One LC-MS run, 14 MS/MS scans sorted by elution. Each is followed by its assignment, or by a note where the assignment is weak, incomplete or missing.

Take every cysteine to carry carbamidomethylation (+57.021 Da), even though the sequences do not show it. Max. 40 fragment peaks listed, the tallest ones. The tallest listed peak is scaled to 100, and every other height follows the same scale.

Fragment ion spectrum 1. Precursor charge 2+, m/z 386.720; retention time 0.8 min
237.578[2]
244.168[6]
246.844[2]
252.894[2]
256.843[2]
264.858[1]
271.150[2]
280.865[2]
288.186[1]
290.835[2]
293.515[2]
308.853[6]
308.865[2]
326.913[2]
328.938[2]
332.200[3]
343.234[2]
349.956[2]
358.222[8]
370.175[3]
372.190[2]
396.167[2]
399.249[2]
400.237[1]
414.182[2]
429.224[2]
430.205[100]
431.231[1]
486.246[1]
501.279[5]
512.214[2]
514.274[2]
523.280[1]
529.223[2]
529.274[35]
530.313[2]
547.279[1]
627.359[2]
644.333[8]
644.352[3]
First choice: GRTDVPK
Est. probability: 0.50
Could also be: another sequence or form (0.50)
Fragment ions: 430.205 [b4], 529.274 [b5], 244.168 [y2], 501.279 [a5], 343.234 [y3], 271.150 [y5-H2O++]

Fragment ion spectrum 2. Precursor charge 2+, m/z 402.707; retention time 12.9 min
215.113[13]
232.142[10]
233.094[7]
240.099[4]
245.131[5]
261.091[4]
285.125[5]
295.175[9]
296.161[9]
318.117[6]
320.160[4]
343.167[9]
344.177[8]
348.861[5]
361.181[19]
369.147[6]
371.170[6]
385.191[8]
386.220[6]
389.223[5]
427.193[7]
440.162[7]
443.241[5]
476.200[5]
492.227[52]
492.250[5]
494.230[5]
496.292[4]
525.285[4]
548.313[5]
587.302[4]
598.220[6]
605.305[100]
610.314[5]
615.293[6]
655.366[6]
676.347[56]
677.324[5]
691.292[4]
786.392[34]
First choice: QALMEGR
Est. probability: 0.50
Could also be: QAIMEGR (0.50)
Leucine and isoleucine cannot be told apart here.
Fragment ions for the first candidate: 605.305 [y5], 676.347 [y6], 492.227 [y4], 361.181 [y3], 215.113 [y2-NH3], 232.142 [y2], 296.161 [b3-NH3], 343.167 [y3-H2O], 295.175 [b3-H2O], 427.193 [b4-NH3], 233.094 [internal ME-CO], 245.131 [internal LM], 261.091 [internal ME], 587.302 [y5-H2O]

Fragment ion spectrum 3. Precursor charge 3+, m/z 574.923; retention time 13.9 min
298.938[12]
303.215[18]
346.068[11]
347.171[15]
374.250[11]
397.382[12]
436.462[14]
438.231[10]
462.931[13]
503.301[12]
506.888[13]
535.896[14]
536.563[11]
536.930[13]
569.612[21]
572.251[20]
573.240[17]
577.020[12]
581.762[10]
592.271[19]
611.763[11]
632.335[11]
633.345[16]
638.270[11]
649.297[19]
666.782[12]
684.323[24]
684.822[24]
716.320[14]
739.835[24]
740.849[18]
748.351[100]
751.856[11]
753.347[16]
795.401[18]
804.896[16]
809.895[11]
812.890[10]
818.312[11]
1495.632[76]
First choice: VQGYDDNLM(ox)NSHGTR
Est. probability: 0.60
Could also be: another sequence or form (0.40)
Fragment ions: 1495.632 [y13], 572.251 [y10-NH3++], 638.270 [y11++]

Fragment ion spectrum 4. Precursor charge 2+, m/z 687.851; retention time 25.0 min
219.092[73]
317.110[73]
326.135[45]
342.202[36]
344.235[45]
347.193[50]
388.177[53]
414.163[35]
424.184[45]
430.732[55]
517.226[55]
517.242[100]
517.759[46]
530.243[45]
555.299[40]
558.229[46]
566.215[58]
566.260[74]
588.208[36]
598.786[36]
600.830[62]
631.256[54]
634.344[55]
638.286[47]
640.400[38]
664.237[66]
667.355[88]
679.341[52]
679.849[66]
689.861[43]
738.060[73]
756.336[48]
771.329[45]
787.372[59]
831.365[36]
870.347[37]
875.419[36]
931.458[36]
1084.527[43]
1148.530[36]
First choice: LLDPNNM(ox)TLKAE
Est. probability: 0.90
Chemical formula: C58H99N15O21S | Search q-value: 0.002 | From protein: DUF4170 domain-containing protein (BruAb2_0209, Q579N2) | Order taken from the database: P4-L9, K10-E12
Fragment ions: 566.260 [y10-NH3++], 679.849 [prec-NH3++ iso1], 679.341 [prec-NH3++], 347.193 [y3], 1084.527 [y10-CH4SO], 342.202 [b3], 1148.530 [y10]

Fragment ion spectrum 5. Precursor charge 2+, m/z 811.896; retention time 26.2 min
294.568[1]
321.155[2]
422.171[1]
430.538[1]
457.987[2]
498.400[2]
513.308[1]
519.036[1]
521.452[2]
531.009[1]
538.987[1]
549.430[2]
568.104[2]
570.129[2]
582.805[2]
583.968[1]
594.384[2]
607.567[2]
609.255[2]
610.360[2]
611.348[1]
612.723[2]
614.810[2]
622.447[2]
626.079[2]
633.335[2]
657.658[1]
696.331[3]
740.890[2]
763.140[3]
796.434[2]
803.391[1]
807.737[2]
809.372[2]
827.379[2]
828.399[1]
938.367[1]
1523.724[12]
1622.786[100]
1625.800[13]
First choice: VPGKDIADMYEQTR
Est. probability: 0.90
Chemical formula: C69H111N19O24S | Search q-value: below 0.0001 | From protein: Glutamyl-tRNA(Gln) amidotransferase subunit A (gatA, Q577Z3) | Order taken from the database: P2-I6, A7-D8, Y10-R14
Fragment ions: 1622.786 [prec], 1523.724 [y13], 696.331 [y5], 610.360 [b6], 796.434 [b8], 827.379 [y6], 809.372 [y6-H2O], 803.391 [prec-NH3++]

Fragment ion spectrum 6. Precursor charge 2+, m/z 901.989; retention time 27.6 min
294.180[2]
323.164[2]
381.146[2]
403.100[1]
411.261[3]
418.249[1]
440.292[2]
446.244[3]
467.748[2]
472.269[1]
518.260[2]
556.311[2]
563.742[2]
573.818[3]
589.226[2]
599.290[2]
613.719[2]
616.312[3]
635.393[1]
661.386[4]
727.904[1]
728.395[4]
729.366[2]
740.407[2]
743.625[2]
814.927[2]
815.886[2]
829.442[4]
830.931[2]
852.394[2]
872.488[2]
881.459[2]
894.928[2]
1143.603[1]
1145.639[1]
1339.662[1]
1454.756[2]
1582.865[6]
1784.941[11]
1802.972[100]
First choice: GYKPTLVTNTLPGNEAK
Est. probability: 0.90
Chemical formula: C80H131N21O26 | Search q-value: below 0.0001 | From protein: Vitamin B12-dependent ribonucleotide reductase (BruAb1_1048, Q57D87) | Order taken from the database: G1-Y2, T5-L6, V7-N9, L11-P12, G13-K17
Fragment ions: 1802.972 [prec], 1582.865 [y15], 728.395 [y7], 829.442 [y8], 446.244 [b4], 518.260 [y5], 1143.603 [y11], 727.904 [y14++], 418.249 [a4]

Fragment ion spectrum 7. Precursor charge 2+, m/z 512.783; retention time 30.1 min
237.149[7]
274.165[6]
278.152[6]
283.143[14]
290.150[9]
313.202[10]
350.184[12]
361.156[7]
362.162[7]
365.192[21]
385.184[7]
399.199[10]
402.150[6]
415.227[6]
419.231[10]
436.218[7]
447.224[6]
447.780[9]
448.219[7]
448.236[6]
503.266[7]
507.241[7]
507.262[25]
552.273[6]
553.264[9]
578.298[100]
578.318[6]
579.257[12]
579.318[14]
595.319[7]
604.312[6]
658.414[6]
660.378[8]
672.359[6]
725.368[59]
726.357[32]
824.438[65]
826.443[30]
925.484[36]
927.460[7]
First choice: VTVFAAASMK
Est. probability: 0.90
Chemical formula: C46H77N11O13S | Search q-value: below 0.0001 | From protein: ModeA, molybdenum ABC transporter, periplasmic molybdenum-binding protein (modA, Q579Z5) | Order taken from the database: M9-K10
Fragment ions: 578.298 [y6], 824.438 [y8], 725.368 [y7], 925.484 [y9], 507.262 [y5], 365.192 [y3], 419.231 [internal TVFA], 290.150 [internal FAA], 660.378 [b7], 361.156 [internal AASM], 278.152 [y2]

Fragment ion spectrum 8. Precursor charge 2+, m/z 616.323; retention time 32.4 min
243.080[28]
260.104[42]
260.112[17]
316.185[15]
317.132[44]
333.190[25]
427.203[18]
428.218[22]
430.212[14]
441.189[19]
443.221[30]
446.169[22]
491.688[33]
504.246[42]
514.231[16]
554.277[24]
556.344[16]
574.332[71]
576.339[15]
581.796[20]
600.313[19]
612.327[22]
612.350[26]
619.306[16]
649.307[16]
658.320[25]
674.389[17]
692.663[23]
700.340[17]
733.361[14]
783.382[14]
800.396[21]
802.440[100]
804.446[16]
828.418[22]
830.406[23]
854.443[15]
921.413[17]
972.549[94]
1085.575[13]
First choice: MQGIEVGALSAR
Est. probability: 0.90
Chemical formula: C51H90N16O17S | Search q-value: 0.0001 | From protein: Hypothetical oxidoreductase (BruAb2_0263, Q579I6) | Order taken from the database: M1-Q2, E5-V6, G7-L9, S10-R12
Fragment ions: 802.440 [y8], 972.549 [y10], 574.332 [y6], 317.132 [b3], 260.104 [b2], 243.080 [b2-NH3], 333.190 [y3], 658.320 [b6], 428.218 [internal QGIE], 430.212 [b4]

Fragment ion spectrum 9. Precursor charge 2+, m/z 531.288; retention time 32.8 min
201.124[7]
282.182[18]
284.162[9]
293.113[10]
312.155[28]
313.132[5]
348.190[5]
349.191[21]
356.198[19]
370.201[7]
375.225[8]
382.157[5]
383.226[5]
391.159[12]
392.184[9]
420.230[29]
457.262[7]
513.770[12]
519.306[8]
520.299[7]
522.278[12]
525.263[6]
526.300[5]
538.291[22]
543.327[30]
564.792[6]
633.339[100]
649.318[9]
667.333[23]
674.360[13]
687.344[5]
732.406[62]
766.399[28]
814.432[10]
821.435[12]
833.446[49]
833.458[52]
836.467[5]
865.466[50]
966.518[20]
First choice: DLTVNVAAMK
Est. probability: 0.99
Chemical formula: C45H80N12O15S | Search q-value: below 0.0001 | From protein: Argininosuccinate lyase (argH, Q57AS3) | Order taken from the database: D1-L2, A8-K10
Fragment ions: 633.339 [y6], 732.406 [y7], 833.458 [y8], 420.230 [y4], 312.155 [b3-H2O], 766.399 [b8-H2O], 349.191 [y3], 522.278 [prec-H2O++], 519.306 [y5], 201.124 [a2], 525.263 [b5-H2O]

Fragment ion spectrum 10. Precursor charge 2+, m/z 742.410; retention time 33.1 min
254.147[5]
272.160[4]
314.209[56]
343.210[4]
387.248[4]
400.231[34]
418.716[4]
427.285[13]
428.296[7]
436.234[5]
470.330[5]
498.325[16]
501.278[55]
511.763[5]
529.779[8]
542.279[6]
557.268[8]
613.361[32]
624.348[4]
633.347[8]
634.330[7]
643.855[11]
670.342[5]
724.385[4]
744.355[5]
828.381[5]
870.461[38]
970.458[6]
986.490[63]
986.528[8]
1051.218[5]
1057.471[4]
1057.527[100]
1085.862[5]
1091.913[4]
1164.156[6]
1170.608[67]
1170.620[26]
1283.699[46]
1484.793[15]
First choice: TVILADEQLTGPAR
Est. probability: 0.99
Chemical formula: C64H110N18O22 | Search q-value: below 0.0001 | From protein: ATP-dependent helicase (BruAb1_1754, Q57BB2) | Order taken from the database: T1-V2, E7-Q8, P12-R14
Fragment ions: 1057.527 [y10], 1170.608 [y11], 986.490 [y9], 314.209 [b3], 501.278 [y5], 1283.699 [y12], 870.461 [b8], 400.231 [y4], 613.361 [b6], 498.325 [b5], 427.285 [b4], 633.347 [y12-H2O++], 436.234 [y8++], 470.330 [a5], 724.385 [b7-H2O], 272.160 [internal LTG], 343.210 [y3]

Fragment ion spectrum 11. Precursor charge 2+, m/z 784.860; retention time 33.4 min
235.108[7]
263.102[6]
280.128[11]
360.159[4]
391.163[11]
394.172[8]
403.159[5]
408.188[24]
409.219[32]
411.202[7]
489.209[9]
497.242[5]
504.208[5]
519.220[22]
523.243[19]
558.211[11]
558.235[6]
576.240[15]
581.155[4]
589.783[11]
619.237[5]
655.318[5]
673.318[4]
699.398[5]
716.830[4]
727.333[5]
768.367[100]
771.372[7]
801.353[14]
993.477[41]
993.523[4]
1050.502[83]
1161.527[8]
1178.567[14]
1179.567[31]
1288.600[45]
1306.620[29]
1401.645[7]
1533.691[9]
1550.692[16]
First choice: DFQQGPQPFDYAR
Est. probability: 0.99
Chemical formula: C71H97N19O22 | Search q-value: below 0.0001 | From protein: Oxidoreductase, FMN-binding (BruAb2_0331, Q579C2) | Order taken from the database: D1-F2, P6-Q7, P8-D10, Y11-R13
Fragment ions: 768.367 [y6], 1050.502 [y9], 1288.600 [y11-H2O], 993.477 [y8], 409.219 [y3], 1306.620 [y11], 519.220 [b4], 576.240 [b5], 801.353 [b7], 1178.567 [y10], 391.163 [b3], 589.783 [y10++], 1161.527 [y10-NH3], 235.108 [a2], 558.235 [b5-H2O], 263.102 [b2], 497.242 [y8++]

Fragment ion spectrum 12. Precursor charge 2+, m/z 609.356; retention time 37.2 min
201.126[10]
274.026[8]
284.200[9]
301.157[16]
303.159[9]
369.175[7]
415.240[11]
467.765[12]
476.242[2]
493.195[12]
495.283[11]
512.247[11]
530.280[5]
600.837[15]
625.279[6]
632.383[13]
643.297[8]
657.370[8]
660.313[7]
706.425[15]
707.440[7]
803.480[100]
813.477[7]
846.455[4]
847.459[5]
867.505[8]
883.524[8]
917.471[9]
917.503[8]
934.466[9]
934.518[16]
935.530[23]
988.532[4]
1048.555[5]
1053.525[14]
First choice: IGIMPGNIFKK
Est. probability: 0.90
Chemical formula: C57H96N14O13S | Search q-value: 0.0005 | From protein: Succinate--CoA ligase [ADP-forming] subunit alpha (sucD, Q57AX3) | Order taken from the database: I1-I3, G6-K11
Fragment ions: 803.480 [y7], 934.518 [y8], 706.425 [y6], 632.383 [y5-NH3], 467.765 [y8++], 415.240 [b4], 284.200 [b3], 917.503 [y8-NH3], 657.370 [internal PGNIFK]

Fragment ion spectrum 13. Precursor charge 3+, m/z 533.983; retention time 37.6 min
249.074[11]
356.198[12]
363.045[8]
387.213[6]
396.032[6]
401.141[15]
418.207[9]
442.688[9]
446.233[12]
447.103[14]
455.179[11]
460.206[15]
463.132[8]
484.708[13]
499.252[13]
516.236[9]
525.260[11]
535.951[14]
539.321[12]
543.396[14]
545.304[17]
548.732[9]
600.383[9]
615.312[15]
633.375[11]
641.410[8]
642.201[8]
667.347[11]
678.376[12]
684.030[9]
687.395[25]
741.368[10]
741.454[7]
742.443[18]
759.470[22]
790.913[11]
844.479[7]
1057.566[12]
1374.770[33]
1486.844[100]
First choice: ILLRDETTDLAVLK
Est. probability: 0.90
Chemical formula: C71H126N18O23 | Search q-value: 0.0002 | From protein: Serine protease (BruAb1_1212, Q57CT4) | Order taken from the database: L3-T7, T8-D9, L10-K14
Fragment ions: 687.395 [y12++], 759.470 [y7], 742.443 [y7-NH3], 543.396 [y5], 1057.566 [b9], 741.454 [y7-H2O]

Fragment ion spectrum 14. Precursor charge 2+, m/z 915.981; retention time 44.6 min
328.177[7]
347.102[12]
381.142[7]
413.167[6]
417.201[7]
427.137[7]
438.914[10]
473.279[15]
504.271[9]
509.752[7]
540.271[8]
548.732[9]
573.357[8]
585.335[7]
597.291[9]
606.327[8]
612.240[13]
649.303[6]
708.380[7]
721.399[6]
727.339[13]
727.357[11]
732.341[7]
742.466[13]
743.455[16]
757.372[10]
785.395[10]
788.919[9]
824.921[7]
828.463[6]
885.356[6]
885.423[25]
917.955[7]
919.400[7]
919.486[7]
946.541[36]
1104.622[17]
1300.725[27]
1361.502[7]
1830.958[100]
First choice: ALACDPVSAFGGIVALNR
Est. probability: 0.90
Chemical formula: C80H131N23O24S | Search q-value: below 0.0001 | From protein: Bifunctional purine biosynthesis protein PurH (purH, Q57B71) | Order taken from the database: A1-C4, P6-V7, S8-A9, F10-V14, A15-R18
Fragment ions: 946.541 [y9], 1300.725 [y13], 1104.622 [y11], 473.279 [y4], 727.339 [b7], 347.102 [internal ACD], 708.380 [y14++]

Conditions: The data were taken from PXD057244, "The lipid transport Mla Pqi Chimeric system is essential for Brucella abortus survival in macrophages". Species sampled: Brucella abortus. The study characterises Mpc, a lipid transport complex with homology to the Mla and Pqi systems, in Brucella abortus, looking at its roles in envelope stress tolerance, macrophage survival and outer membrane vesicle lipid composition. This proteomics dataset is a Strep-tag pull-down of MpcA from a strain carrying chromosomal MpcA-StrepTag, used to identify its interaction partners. Cells lysed with DDM buffer and sonicated; avidin blocking; MpcA-StrepTag affinity purification on MagStrep XT beads; FASP tryptic digestion; LC-MS/MS on a timsTOF Pro. Sample conditions: material: cell lysate; extract: Strep-tag affinity pull-down of MpcA (MagStrep XT beads). Proteins were subjected to digestion with trypsin. The mass spectrometer was timsTOF Pro.